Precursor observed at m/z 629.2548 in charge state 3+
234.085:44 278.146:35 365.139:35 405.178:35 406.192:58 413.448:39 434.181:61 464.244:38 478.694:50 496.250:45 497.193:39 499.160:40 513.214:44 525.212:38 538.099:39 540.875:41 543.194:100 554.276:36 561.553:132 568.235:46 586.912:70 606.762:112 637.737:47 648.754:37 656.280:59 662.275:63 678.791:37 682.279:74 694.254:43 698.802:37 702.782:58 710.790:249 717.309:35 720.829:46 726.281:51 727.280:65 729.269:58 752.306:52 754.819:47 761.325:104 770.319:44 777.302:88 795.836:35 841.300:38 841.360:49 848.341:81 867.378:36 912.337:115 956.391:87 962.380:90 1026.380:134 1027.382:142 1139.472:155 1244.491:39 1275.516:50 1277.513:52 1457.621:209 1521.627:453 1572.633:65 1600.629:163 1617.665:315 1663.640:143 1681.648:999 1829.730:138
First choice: GFC[Carbamidomethyl]TGSHINADDGMEM[Oxidation]K [60%]; GFC[Carbamidomethyl]TGSHINADDGM[Oxidation]EMK [35%]
The fragments leave the site open.
Neutral mass: 1884.743 Da
Identified fragments for the leading candidate: 365.139 [b7-H2O++], 405.178 [y3-H2O], 662.275 [y6-CH4SO], 678.791 [y13-CH4SO++], 682.279 [y12++], 710.790 [y13++], 726.281 [y6], 729.269 [b7-H2O], 752.306 [y14-H2O++], 777.302 [y7-CH4SO], 841.300 [y7], 848.341 [y8-CH4SO], 912.337 [y8], 956.391 [b9-H2O], 962.380 [y9-CH4SO], 1026.380 [y9], 1027.382 [y9 iso1], 1139.472 [y10], 1457.621 [y14-CH4SO], 1521.627 [y14], 1663.640 [y15-H2O], 1681.648 [y15]

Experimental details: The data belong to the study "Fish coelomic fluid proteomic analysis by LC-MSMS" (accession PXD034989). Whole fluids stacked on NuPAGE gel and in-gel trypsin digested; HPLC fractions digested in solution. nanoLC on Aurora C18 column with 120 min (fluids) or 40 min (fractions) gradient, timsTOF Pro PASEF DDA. Digestion: trypsin. Measured on timsTOF Pro.